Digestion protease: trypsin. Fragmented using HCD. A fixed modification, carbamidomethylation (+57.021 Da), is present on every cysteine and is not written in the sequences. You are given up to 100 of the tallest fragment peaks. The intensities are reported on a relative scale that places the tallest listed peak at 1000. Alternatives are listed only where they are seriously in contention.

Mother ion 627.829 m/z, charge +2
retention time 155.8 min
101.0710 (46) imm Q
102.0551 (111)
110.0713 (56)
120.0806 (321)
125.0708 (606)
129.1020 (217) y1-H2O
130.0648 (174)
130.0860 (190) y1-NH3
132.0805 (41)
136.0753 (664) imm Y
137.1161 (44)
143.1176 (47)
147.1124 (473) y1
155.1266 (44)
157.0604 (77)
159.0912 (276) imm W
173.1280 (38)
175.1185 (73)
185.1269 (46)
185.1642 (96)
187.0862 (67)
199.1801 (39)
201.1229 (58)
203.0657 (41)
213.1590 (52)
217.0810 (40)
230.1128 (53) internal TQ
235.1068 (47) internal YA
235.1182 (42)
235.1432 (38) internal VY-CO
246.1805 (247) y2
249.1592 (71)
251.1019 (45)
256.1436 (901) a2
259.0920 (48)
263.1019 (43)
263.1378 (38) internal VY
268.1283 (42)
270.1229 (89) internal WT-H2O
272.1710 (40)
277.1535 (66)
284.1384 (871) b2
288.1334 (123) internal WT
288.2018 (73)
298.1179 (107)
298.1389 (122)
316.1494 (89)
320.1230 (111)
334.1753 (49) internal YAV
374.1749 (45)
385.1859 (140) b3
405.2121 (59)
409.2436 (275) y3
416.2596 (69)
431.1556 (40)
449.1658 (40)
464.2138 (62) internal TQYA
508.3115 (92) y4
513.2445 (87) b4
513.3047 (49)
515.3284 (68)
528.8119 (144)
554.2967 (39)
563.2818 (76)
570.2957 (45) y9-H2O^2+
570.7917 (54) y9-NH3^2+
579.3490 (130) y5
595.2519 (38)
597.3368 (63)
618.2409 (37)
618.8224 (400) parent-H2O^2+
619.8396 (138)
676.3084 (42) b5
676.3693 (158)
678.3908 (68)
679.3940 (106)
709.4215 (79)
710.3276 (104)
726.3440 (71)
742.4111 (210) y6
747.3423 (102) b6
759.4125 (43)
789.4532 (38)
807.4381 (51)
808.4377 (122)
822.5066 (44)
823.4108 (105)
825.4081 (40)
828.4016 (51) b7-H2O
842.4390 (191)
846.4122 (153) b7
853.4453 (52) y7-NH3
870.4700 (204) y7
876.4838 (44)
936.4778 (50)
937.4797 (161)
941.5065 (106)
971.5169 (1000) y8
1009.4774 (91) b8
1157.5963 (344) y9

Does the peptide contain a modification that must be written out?
None to report.

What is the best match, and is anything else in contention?
PWTQYAVYVK
Estimated confidence: secure
Other candidates: none close

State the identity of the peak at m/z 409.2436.
It is y3 at m/z 409.2436: the last 3 residues (YVK), charge 1+.

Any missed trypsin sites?
Zero missed sites.